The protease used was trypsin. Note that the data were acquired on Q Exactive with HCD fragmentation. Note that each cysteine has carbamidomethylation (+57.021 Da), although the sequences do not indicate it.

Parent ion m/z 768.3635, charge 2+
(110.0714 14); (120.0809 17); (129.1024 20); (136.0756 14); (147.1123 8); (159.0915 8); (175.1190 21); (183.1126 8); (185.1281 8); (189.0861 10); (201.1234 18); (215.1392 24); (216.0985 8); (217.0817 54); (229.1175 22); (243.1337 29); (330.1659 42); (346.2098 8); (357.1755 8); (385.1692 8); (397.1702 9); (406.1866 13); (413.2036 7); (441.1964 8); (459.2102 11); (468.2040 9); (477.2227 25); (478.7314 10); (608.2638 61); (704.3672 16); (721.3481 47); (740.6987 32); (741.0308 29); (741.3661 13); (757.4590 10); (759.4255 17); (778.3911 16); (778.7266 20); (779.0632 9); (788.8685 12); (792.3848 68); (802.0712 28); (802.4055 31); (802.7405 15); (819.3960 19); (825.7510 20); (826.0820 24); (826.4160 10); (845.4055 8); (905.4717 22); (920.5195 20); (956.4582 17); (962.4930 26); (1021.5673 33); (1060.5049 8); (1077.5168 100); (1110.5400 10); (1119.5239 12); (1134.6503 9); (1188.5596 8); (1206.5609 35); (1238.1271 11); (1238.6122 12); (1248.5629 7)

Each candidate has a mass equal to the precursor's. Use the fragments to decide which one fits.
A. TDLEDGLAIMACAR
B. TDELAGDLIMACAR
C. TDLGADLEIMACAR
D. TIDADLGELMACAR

A. The counts of b and y ions that match are 13 for A, 8 for B, 8 for C and 8 for D.

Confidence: 0.99
Interpreted peaks: {"175.1190": "y1 +R", "406.1866": "y3 +CA", "477.2227": "y4 +A", "608.2638": "y5 +M", "721.3481": "y6 +I", "792.3848": "y7 +A", "905.4717": "y8 +L", "962.4930": "y9 +G", "1077.5168": "y10 +D", "1206.5609": "y11 +E", "217.0817": "b2 +TD", "330.1659": "b3 +L", "459.2102": "b4 +E", "1188.5596": "y11-H2O", "441.1964": "b4-H2O", "189.0861": "a2", "185.1281": "LA internal", "201.1234": "DL-CO internal", "215.1392": "LE-CO internal", "229.1175": "DL internal", "243.1337": "LE internal", "357.1755": "DGLA internal"}